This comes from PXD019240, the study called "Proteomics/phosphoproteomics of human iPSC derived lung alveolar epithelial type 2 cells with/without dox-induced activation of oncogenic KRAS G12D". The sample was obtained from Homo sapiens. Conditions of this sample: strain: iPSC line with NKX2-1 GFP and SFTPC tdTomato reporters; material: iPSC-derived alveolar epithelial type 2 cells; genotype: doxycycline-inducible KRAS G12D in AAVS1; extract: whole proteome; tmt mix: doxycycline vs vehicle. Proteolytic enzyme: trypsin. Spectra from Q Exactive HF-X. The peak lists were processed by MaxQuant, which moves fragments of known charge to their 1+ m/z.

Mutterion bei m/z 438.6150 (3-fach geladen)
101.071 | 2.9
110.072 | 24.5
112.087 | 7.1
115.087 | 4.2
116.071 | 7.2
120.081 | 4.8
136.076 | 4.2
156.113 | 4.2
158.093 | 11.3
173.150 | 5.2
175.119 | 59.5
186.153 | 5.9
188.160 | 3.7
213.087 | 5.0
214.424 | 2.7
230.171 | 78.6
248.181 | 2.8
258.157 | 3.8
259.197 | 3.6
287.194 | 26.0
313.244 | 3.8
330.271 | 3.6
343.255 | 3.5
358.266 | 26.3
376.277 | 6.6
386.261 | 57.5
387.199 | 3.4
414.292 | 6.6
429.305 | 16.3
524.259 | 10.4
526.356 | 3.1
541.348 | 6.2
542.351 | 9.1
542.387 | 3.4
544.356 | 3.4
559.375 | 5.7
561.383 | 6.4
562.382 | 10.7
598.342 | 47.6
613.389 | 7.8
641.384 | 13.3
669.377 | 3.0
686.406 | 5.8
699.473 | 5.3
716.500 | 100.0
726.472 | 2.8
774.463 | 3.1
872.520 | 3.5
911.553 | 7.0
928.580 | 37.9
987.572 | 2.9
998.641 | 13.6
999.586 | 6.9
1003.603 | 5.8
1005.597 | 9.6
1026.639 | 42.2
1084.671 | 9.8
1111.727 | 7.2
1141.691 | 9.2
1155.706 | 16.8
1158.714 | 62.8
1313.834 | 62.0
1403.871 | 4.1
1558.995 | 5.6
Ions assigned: y(1) = 175.119; y(4) = 716.500; y(6) = 928.580; b(1) = 287.194; b(2) = 386.261; b(4) = 598.342; b(5) = 669.377; b(6) = 1026.639; y(1)-17 = 158.093; y(4)-17 = 699.473; y(6)-17 = 911.553; a(1) = 259.197; a(2) = 358.266; a(5) = 641.384; a(6) = 998.641; parent = 1313.834; PD internal = 213.087; AK[+229.1629] internal = 429.305; AK[+229.1629]I internal = 542.387; imm. R-17 = 112.087; whole tag = 230.171
Rank 1: [+229.1629]-GVPDAK[+229.1629]IR, near certain
Mods: a TMT 6/10/11-plex tag on the N-terminus and a TMT 6/10/11-plex tag on K6; Chemical formula: C53[13C]8H106N14[15N]2O15; Calculated mass: 1312.8233 Da; Matched intensity: 66%; Backbone bonds with an ion: 6 of 7; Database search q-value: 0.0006; Neutral mass: 1312.823 Da; Order taken from the database: P3-D4